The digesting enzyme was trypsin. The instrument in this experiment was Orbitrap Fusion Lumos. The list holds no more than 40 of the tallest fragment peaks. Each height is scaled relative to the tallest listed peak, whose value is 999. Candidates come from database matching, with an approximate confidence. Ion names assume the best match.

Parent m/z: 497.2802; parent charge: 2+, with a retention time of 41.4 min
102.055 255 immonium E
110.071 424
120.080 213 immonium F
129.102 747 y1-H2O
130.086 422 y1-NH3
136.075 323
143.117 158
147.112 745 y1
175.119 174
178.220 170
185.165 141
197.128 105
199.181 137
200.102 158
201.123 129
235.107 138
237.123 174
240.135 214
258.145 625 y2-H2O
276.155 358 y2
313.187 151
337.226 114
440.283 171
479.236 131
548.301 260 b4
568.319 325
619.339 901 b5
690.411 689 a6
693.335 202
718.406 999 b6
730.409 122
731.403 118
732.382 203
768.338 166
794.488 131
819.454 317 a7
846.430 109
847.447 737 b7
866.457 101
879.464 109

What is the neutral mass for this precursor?
Computed: 992.546 Da. Method: (m/z − 1.00728) × 2.

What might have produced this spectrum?
RLMFAVEK (99%)